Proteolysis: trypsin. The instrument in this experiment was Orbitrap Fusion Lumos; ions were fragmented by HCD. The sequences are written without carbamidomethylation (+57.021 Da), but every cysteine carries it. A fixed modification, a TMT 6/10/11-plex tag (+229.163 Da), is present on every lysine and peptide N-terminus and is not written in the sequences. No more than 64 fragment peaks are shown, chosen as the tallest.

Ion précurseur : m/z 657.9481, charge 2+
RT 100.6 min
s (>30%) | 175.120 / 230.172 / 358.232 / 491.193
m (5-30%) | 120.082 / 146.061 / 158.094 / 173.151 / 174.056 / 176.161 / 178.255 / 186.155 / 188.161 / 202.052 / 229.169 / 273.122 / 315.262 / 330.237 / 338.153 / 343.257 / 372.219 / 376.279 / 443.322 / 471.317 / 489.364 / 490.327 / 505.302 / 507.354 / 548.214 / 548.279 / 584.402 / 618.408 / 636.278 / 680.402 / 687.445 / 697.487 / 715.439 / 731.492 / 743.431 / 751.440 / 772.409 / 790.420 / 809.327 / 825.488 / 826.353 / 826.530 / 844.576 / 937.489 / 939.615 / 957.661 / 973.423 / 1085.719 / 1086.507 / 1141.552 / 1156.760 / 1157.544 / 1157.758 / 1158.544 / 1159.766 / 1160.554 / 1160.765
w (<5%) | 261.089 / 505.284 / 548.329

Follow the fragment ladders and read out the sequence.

In neutral form, the 2+ precursor at m/z 657.9481 has a mass of 1313.882 Da.

y series, C-terminal end first, starting from the mass of water plus a proton (19.018):
y1 376.279: +357.261 = K(+229.16)
y2 489.364: +113.085 = L/I
y3 618.408: +129.044 = E
y4 731.492: +113.084 = L/I
y5 844.576: +113.084 = L/I
y6 957.661: +113.085 = L/I
Spacing between the final y ion and MH+: 357.23 = Q with the terminal +229.16

Series: b; read from: N-terminus; start: a proton (1.007):
b1 358.232: +357.225 = Q with the terminal +229.16
b2 471.317: +113.085 = L/I
b3 584.402: +113.085 = L/I
b4 697.487: +113.085 = L/I
b5 826.530: +129.043 = E
b6 939.615: +113.085 = L/I
The gap from the last b ion to the whole peptide (MH+, less water) is 357.26, which corresponds to K(+229.16)

Peptide match QILLELK; calc. mass 1313.869 Da. The mass differences alone cannot distinguish L from I.

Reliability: 99%
Identified fragments:
  230.172 whole tag
  330.237 a1+
  358.232 b1+
  376.279 y1+
  443.322 a2+
  471.317 b2+
  489.364 y2+
  584.402 b3+
  618.408 y3+
  697.487 b4+
  731.492 y4+
  826.530 b5+
  844.576 y5+
  939.615 b6+
  957.661 y6+